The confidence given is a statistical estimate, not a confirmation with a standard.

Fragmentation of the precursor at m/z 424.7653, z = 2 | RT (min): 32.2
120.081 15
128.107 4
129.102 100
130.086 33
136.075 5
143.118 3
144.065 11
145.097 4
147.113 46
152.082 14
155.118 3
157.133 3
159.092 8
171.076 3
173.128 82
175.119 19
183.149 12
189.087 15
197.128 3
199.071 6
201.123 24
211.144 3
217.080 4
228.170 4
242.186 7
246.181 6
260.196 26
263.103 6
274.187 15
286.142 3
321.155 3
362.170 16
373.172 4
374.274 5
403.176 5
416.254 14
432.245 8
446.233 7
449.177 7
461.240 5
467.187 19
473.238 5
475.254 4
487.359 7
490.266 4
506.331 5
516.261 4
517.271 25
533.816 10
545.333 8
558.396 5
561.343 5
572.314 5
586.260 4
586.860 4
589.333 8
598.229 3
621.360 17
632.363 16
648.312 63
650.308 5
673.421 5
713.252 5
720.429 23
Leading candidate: KVDFVLK
Estimated confidence: secure
Backbone bonds with an ion: 6 of 6
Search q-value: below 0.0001
Species: Dicentrarchus labrax
Measured neutral mass: 847.516 Da
Stretches of unproven order: none
Annotated peaks: {"120.08": "immonium F", "129.10": "y1-H2O", "130.09": "y1-NH3", "147.11": "y1", "211.14": "b2-NH3", "228.17": "b2", "242.19": "y2-H2O", "260.20": "y2", "362.17": "internal-VDF", "416.25": "parent-NH3^2+", "461.24": "internal-VDFV", "473.24": "b4-NH3", "475.25": "internal-DFVL", "490.27": "b4", "506.33": "y4", "561.34": "a5", "589.33": "b5", "621.36": "y5", "720.43": "y6"}

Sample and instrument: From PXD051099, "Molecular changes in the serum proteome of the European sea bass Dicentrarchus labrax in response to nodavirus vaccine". The sample material stems from Dicentrarchus labrax. The proteins were cleaved with trypsin. Source instrument: Orbitrap Exploris 480.